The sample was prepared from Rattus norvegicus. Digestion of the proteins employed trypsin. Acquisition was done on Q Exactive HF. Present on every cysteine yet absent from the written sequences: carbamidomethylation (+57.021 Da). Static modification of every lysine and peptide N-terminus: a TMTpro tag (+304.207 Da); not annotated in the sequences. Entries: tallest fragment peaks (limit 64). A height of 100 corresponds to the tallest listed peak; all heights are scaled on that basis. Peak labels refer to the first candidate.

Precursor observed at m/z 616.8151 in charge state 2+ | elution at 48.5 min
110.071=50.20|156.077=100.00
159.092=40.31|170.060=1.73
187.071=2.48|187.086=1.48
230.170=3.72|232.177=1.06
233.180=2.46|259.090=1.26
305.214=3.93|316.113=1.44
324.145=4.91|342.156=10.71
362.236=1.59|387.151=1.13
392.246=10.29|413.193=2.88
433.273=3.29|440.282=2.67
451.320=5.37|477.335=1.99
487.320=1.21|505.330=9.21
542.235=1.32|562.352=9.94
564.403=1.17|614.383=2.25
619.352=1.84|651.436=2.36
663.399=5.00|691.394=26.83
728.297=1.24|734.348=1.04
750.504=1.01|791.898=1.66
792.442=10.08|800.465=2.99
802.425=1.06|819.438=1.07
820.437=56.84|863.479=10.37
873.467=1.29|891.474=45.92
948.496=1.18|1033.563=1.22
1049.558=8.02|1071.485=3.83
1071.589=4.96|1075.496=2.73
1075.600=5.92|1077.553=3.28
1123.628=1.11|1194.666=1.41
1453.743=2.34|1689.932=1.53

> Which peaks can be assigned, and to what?
156.077 is y1; 342.156 is y2; 413.193 is y3; 542.235 is y4; 728.297 is y6; 392.246 is b1; 505.330 is b2; 562.352 is b3; 691.394 is b4; 820.437 is b5; 891.474 is b6; 1077.553 is b7; 324.145 is y2-H2O; 487.320 is b2-H2O; 802.425 is b5-H2O; 873.467 is b6-H2O; 477.335 is a2; 663.399 is a4; 792.442 is a5; 863.479 is a6; 1049.558 is a7; 187.071 is int GE; 259.090 is int EE; 316.113 is int GEE; 387.151 is int GEEA; 110.071 is H immonium; 159.092 is W immonium; 305.214 is cleaved tag

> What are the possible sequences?
SLGEEAWH
Confidence: very high, 99%

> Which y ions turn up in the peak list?
y1, y2, y3, y4 and y6.

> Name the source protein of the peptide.
Neural cell adhesion molecule 1 (Ncam1, P13596), residues 550 to 557.